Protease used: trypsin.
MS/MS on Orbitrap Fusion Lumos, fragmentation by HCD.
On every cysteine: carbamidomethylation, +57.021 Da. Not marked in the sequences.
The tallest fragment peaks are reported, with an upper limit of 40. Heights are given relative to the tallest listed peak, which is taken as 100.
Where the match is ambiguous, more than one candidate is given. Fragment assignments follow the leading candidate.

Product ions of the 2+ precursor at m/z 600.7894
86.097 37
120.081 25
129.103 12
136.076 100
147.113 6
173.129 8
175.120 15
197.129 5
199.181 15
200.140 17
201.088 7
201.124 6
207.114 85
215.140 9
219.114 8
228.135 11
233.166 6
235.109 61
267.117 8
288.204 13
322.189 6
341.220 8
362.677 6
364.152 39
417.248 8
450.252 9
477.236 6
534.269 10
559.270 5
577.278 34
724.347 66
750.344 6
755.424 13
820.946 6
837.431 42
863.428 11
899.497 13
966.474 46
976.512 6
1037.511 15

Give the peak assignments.
* 86.097 = imm L/I
* 120.081 = imm F
* 136.076 = imm Y
* 175.120 = y1
* 201.088 = int. AE
* 207.114 = a2
* 235.109 = b2
* 288.204 = y2
* 362.677 = y5++
* 364.152 = b3
* 417.248 = y3
* 477.236 = b4
* 559.270 = y4-H2O
* 577.278 = y4
* 724.347 = y5
* 837.431 = y6
* 966.474 = y7
* 1037.511 = y8

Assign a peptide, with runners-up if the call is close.
YAELFCELR (confidence 0.99)

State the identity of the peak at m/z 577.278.
The ion y4 accounts for m/z 577.278: the last 4 residues (CELR), charge 1+.

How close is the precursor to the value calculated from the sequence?
The theoretical m/z is 600.7895, which gives an error of -0.2 ppm.

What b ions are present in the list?
b2, b3 and b4.